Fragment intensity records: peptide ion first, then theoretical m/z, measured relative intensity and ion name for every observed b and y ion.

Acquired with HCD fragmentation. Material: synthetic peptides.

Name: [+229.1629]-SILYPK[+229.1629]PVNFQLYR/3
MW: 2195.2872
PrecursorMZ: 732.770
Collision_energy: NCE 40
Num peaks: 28
175.1190 41 y1
317.2022 62 b1
338.1823 8 y2
430.2863 74 b2
451.2664 6 y3
543.3704 100 b3
579.3250 5 y4
580.8758 57 b6 2+
629.4022 1 b7 2+
678.9364 10 b8 2+
697.4113 3 y9 2+
706.4337 54 b4
726.3933 9 y5
735.9579 26 b9 2+
745.9377 41 y10 2+
803.4865 2 b5
809.4921 10 b10 2+
827.4694 14 y11 2+
840.4363 14 y6
873.5214 12 b11 2+
884.0114 5 y12 2+
930.0634 2 b12 2+
939.5047 7 y7
1011.5950 3 b13 2+
1036.5575 75 y8
1393.8153 4 y9
1490.8680 27 y10
1653.9314 5 y11

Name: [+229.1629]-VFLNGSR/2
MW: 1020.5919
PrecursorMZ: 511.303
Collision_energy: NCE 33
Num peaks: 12
175.1190 96 y1
262.1510 6 y2
319.1725 11 y3
329.2386 88 b1
433.2154 16 y4
476.3070 81 b2
546.2994 26 y5
589.3911 67 b3
693.3679 100 y6
703.4340 43 b4
760.4555 37 b5
847.4875 39 b6

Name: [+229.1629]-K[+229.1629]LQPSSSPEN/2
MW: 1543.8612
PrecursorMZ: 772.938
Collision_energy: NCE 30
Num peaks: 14
262.1034 5 y2
359.1561 89 y3
446.1881 9 y4
506.8314 23 b5 2+
550.3474 37 b6 2+
587.4281 12 b1
593.8635 100 b7 2+
700.5121 11 b2
706.9111 69 b9 2+
717.3050 32 y7
828.5707 66 b3
1012.6555 10 b5
1099.6876 10 b6
1186.7196 43 b7

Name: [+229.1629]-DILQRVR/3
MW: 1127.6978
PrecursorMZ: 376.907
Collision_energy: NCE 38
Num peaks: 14
175.1190 40 y1
215.6479 11 y3 2+
274.1874 16 y2
279.6772 3 y4 2+
336.2192 8 y5 2+
345.1971 100 b1
392.7612 48 y6 2+
428.2661 9 b5 2+
430.2885 36 y3
458.2812 68 b2
558.3470 4 y4
571.3653 15 b3
671.4311 4 y5
699.4238 3 b4

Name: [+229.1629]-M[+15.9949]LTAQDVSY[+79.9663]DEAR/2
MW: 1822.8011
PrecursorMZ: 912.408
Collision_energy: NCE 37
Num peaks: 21
175.1190 67 y1
246.1561 91 y2
375.1987 100 y3
377.2056 35 b1
490.2256 9 y4
490.2897 11 b2
591.3373 11 b3
662.3745 6 b4
733.2552 6 y5
790.4330 5 b5
820.2873 15 y6
905.4600 16 b6
919.3557 55 y7
1004.5284 4 b7
1034.3827 13 y8
1162.4413 2 y9
1233.4784 22 y10
1334.5260 15 y11
1447.6101 12 y12
1449.6171 2 b10
1649.6968 2 b12

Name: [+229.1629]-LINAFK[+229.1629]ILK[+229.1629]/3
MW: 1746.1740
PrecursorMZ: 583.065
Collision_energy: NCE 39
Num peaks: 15
343.2543 96 b1
376.2757 100 y1
456.3383 55 b2
480.3545 24 y4 2+
489.3598 56 y2
553.8887 33 y5 2+
570.3813 24 b3
573.3760 60 b6 2+
589.4073 61 y6 2+
602.4438 37 y3
629.9180 36 b7 2+
641.4184 13 b4
646.4288 96 y7 2+
686.4600 32 b8 2+
702.9708 72 y8 2+

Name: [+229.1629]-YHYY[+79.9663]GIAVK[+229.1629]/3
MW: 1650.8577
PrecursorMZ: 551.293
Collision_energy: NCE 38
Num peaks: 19
265.6499 18 b2 2+
347.1815 20 b3 2+
376.2757 71 y1
393.2336 22 b1
468.6964 77 b4 2+
475.3441 59 y2
497.2071 100 b5 2+
530.2924 98 b2
546.3813 87 y3
553.7491 7 b6 2+
589.2677 4 b7 2+
630.3230 3 y8 2+
659.4653 7 y4
693.3558 16 b3
716.4868 23 y5
936.3854 5 b4
959.5165 8 y6
993.4069 15 b5
1106.4910 2 b6

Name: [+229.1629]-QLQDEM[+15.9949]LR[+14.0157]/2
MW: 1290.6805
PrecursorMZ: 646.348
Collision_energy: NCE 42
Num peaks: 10
189.1346 98 y1
302.2187 22 y2
358.2288 100 b1
449.2541 2 y3
471.3128 42 b2
578.2966 4 y4
599.3714 27 b3
714.3984 68 b4
843.4410 41 b5
990.4764 3 b6

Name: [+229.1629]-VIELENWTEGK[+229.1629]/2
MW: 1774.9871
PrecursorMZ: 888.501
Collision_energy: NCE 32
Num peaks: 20
329.2386 100 b1
376.2757 19 y1
433.2972 70 y2
442.3227 51 b2
562.3398 33 y3
571.3653 81 b3
663.3875 49 y4
684.4493 37 b4
813.4919 48 b5
849.4668 28 y5
927.5349 37 b6
963.5097 42 y6
1092.5522 35 y7
1113.6141 18 b7
1205.6364 33 y8
1214.6619 10 b8
1334.6790 30 y9
1343.7045 15 b9
1400.7260 4 b10
1447.7631 41 y10

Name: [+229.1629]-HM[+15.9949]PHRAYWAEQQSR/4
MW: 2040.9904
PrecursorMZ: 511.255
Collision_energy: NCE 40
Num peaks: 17
175.1190 100 y1
184.1182 18 b1 2+
257.6359 13 b2 2+
262.1510 46 y2
302.1639 8 b5 3+
325.8430 9 b6 3+
367.2291 86 b1
390.2096 49 y3
452.7423 16 b5 2+
488.2608 27 b6 2+
514.2645 16 b2
518.2681 87 y4
569.7925 46 b7 2+
647.3107 63 y5
662.8322 24 b8 2+
698.3507 14 b9 2+
718.3478 40 y6

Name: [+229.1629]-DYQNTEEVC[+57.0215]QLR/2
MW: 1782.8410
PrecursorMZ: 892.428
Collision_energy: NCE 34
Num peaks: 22
175.1190 53 y1
288.2030 11 y2
345.1971 100 b1
416.2616 10 y3
508.2605 33 b2
576.2922 15 y4
636.3190 35 b3
675.3607 30 y5
750.3620 22 b4
804.4033 24 y6
851.4097 16 b5
933.4459 11 y7
980.4523 23 b6
1034.4935 15 y8
1109.4949 39 b7
1148.5365 19 y9
1208.5632 19 b8
1276.5950 11 y10
1368.5939 4 b9
1439.6583 21 y11
1496.6525 4 b10
1609.7366 3 b11

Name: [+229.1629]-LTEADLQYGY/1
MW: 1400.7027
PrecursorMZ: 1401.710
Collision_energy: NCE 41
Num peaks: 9
182.0812 2 y1
239.1026 2 y2
343.2543 45 b1
444.3019 24 b2
573.3445 41 b3
644.3817 15 b4
759.4086 100 b5
872.4927 6 b6
1000.5513 2 b7